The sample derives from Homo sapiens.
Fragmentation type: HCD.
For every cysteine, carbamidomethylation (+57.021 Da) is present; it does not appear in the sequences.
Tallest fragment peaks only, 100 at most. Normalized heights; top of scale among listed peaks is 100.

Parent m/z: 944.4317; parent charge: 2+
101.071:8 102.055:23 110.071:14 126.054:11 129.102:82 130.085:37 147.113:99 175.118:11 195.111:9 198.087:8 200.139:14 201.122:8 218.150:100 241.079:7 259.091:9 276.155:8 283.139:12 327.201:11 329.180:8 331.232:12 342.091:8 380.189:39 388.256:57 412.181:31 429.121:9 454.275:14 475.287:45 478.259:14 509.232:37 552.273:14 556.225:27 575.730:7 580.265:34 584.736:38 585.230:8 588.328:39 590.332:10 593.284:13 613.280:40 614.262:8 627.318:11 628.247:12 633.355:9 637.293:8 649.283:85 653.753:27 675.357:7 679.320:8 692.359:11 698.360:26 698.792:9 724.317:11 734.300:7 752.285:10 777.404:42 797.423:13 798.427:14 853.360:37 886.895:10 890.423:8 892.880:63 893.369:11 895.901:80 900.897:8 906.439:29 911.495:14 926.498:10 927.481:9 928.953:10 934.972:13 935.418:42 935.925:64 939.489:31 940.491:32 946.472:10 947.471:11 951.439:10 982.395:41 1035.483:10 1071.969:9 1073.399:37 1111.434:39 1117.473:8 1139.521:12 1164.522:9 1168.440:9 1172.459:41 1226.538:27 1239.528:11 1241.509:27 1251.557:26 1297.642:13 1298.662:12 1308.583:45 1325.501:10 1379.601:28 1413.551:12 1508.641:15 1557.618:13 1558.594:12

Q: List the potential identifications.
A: PPGQEAGSEEEGSSASGLAK
Confidence: near certain, 99%
Other contenders: none in contention

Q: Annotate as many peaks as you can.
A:
- imm(Q), 101.071
- imm(E), 102.055
- y1-18, 129.102
- y1-17, 130.085
- y1, 147.113
- b2, 195.111
- y2-18, 200.139
- y2-17, 201.122
- y2, 218.150
- internal-EE-18, 241.079
- internal-EE, 259.091
- internal-PGQ, 283.139
- internal-ASGL, 329.180
- y3, 331.232
- b4, 380.189
- y4, 388.256
- internal-PGQE, 412.181
- y5, 475.287
- b5, 509.232
- a6, 552.273
- b6, 580.265
- y7, 633.355
- b7, 637.293
- b8, 724.317
- y9, 777.404
- b9, 853.360
- y19-18^2, 886.895
- y19^2, 895.901
- y10, 906.439
- precursor-18^2, 935.418
- precursor-17^2, 935.925
- b10, 982.395
- y11, 1035.483
- b11, 1111.434
- y12, 1164.522
- y13, 1251.557
- y14, 1308.583
- b14-17, 1325.501
- y15, 1379.601
- b15, 1413.551
- y16, 1508.641
- b17, 1557.618

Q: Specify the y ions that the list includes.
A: y1, y2, y3, y4, y5, y7, y9, y10, y11, y12, y13, y14, y15, y16 and y19.

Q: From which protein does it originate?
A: Clustered mitochondria protein homolog (CLUH, O75153), residues 657 to 676.

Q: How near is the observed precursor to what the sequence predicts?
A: theoretical_mz=944.4320; error=-0.3 ppm.

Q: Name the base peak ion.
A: m/z 218.150, ion y2, the last 2 residues (AK), charge 1+.